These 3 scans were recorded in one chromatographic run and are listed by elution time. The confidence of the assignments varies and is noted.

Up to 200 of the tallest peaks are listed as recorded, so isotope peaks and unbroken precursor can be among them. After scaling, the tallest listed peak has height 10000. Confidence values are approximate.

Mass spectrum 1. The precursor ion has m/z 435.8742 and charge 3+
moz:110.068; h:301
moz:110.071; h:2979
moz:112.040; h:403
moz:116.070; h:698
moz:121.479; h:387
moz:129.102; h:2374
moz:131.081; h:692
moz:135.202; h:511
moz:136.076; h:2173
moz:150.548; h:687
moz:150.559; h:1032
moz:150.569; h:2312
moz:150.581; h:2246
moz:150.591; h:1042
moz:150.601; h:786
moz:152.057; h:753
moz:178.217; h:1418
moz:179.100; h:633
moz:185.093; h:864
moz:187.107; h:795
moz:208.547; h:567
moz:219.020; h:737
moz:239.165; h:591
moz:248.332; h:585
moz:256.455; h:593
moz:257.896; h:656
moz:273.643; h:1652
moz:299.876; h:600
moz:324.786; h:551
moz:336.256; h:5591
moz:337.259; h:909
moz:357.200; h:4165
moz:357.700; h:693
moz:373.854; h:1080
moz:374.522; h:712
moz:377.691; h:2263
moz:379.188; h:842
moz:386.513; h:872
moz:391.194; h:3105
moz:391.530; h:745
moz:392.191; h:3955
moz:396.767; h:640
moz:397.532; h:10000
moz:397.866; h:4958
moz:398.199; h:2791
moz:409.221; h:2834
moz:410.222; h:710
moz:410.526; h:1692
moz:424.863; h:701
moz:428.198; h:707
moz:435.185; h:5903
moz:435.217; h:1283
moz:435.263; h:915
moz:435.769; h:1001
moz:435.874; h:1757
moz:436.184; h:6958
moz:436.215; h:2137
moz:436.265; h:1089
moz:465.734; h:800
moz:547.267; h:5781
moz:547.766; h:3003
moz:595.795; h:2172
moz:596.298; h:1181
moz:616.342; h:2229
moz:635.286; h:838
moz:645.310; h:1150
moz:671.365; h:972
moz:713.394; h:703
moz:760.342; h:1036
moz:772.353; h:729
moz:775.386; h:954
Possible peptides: none found

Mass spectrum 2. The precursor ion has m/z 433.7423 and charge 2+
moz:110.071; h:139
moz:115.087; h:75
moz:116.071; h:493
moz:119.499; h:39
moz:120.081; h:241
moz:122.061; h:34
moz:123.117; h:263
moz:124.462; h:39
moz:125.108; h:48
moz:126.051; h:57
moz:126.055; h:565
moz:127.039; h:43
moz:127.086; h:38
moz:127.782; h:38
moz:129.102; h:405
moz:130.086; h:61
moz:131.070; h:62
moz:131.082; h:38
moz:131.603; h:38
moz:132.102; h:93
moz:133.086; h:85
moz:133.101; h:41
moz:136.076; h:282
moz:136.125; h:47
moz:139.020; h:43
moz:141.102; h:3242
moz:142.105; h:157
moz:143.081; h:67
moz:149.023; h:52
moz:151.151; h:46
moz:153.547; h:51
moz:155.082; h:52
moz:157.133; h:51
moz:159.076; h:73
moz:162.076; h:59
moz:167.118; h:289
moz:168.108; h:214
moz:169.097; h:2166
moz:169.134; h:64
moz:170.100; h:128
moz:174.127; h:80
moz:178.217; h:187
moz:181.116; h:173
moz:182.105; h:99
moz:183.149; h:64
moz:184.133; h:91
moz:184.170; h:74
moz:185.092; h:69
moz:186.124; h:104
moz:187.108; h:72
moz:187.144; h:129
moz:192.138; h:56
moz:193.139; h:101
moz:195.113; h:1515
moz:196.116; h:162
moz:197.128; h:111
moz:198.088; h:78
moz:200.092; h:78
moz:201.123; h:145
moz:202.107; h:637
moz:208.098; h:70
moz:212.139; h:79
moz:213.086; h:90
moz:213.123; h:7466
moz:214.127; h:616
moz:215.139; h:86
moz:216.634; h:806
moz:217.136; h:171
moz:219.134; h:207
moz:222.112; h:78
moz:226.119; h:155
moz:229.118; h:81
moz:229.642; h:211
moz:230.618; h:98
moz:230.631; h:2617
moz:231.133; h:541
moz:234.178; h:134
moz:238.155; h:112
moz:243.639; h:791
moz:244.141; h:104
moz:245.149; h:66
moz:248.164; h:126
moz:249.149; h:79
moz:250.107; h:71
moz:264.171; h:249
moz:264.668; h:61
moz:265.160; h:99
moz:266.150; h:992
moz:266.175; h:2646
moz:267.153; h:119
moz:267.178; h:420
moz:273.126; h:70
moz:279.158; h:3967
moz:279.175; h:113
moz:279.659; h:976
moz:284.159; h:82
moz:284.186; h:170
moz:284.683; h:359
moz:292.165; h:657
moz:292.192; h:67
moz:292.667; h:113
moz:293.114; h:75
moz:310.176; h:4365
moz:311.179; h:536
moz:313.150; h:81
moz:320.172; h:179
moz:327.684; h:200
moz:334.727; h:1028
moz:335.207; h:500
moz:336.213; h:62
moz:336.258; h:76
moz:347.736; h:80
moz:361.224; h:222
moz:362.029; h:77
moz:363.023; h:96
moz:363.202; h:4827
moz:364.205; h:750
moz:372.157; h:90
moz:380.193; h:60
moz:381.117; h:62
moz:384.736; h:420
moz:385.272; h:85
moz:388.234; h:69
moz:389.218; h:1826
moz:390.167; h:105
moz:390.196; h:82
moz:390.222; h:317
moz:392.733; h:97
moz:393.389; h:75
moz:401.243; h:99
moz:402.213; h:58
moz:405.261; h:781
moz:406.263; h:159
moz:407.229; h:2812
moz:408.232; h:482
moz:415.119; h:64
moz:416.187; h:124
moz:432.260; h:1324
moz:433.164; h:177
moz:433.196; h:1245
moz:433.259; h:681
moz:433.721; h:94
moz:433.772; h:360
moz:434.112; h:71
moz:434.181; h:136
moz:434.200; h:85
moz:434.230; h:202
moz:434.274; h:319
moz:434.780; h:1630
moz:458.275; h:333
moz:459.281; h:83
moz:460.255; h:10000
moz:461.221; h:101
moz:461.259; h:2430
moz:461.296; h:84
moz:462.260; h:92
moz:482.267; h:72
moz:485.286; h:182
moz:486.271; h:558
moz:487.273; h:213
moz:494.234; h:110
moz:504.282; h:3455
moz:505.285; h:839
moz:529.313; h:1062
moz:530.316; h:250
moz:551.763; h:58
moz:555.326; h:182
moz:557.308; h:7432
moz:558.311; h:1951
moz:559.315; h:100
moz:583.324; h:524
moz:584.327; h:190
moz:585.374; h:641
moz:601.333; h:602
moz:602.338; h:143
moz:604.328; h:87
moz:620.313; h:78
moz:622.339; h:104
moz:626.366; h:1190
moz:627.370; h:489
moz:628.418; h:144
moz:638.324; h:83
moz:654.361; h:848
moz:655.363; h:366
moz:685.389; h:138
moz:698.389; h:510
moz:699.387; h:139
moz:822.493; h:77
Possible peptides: unassigned

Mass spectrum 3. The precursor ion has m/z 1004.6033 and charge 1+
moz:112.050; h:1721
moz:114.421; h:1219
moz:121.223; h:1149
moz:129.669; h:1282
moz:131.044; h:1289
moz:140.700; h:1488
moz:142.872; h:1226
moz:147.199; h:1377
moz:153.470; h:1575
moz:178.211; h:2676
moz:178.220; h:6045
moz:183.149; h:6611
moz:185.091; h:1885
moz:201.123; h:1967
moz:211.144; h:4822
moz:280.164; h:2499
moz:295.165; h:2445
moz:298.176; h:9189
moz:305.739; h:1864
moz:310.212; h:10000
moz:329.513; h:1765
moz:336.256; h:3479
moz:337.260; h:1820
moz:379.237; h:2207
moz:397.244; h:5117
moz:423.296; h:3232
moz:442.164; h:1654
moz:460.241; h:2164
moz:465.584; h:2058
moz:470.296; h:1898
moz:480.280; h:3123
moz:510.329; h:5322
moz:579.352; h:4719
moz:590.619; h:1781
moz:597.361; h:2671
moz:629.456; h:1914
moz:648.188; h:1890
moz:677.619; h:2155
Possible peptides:
- LPVSSLLLY (highly likely, 85%)
Peak labels: 183.149 a2, 211.144 b2, 295.165 y2, 310.212 b3, 379.237 b4-H2O, 397.244 b4, 579.352 b6-H2O, 597.361 b6

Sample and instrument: Taxonomy: Homo sapiens. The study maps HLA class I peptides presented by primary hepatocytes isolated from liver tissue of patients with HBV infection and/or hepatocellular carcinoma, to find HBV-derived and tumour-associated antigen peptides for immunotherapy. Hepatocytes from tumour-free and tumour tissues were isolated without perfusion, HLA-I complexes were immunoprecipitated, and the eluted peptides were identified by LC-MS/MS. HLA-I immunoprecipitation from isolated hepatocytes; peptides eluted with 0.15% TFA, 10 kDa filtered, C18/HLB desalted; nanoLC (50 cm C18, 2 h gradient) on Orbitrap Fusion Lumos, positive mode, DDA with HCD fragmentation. The sample: extract: HLA-I bound peptides (immunoprecipitation). The workflow contained no protease digestion step. Fragmentation was carried out by HCD, with Orbitrap Fusion Lumos as the instrument.